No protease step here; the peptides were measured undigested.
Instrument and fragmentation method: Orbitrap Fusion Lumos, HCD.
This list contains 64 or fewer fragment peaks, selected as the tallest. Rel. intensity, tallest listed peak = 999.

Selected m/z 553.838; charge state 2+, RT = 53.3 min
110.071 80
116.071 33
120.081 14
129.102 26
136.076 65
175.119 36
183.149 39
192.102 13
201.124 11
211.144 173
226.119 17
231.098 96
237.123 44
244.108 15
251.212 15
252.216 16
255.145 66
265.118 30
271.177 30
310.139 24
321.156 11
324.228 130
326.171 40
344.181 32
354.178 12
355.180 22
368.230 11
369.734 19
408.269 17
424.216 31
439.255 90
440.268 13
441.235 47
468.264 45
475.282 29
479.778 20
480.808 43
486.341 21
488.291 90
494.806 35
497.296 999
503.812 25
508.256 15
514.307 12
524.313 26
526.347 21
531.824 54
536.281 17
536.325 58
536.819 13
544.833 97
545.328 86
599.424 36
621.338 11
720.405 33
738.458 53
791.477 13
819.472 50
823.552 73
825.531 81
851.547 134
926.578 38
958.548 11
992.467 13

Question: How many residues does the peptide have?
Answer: Number of residues: 9.

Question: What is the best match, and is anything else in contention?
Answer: YTSRIVVRL
Probability: 0.99
Also possible: none close

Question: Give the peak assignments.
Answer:
  136.076 imm. Y
  237.123 a2
  265.118 b2
  271.177 y2-NH3
  479.778 b8-NH3++
  486.341 y4
  488.291 b8++
  508.256 b4
  544.833 prec-H2O++
  545.328 prec-NH3++
  599.424 y5
  621.338 b5
  720.405 b6
  791.477 a7
  819.472 b7
  825.531 y7-NH3
  926.578 y8-NH3
  958.548 b8-NH3

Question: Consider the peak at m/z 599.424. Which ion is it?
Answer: m/z 599.424 is assigned as y5, that is, the last 5 residues (IVVRL), charge 1+.

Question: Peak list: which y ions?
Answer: y4 and y5.

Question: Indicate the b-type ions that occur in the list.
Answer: b2, b4, b5, b6, b7 and b8.

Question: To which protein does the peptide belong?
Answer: POZ-, AT hook-, and zinc finger-containing protein 1 (PATZ1, Q9HBE1), residues 122 to 130.